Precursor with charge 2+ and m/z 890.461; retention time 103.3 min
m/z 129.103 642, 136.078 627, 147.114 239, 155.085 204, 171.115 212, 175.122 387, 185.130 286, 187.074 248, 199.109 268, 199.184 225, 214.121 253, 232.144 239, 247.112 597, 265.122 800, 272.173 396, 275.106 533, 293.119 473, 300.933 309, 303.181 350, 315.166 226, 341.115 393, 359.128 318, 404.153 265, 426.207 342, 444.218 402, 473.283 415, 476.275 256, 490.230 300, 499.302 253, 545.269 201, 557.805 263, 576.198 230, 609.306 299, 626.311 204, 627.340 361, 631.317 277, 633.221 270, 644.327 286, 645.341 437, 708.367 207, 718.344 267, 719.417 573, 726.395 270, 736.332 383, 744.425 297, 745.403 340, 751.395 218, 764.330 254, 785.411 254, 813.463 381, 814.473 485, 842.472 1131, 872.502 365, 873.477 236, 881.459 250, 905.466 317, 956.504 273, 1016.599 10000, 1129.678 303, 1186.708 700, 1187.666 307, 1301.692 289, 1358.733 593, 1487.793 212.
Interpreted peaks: 175.12 y1, 232.14 y2, 303.18 y3, 473.28 y5, 719.42 y7, 1016.60 y10, 1129.68 y11, 1186.71 y12, 1358.73 y14, 1487.79 y15, 293.12 b2, 764.33 b7, 275.11 b2-H2O, 404.15 b3-H2O, 576.20 b5-H2O, 633.22 b6-H2O, 265.12 a2, 881.46 precursor-H2O++, 171.12 int(GI), 187.07 int(EG), 199.11 int(PT), 136.08 immonium Y
Plausible peptides:
#1 EYEGDGIPTVFVAVAGR (near certain, 99%)
PTMs: none | Molecular formula: C80H122N20O26 | Monoisotopic mass: 1778.8839 Da | Share of listed intensity explained: 57% | Bonds covered: 10 of 16 | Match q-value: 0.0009 | Protein match: Bifunctional phosphoribosylaminoimidazole carboxylase/phosphoribosylaminoimidazole succinocarboxamide synthetase (PAICS, P22234) | Protein positions: 315-331 | Taxon: Homo sapiens | Neutral mass: 1778.907 Da | Peptide ends: one end was not made by the enzyme

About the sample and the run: Material from Homo sapiens was analysed. Experimental condition: strain: HK-2; material: cells. The digesting enzyme was trypsin. Instrument: Q Exactive (fragmentation by HCD).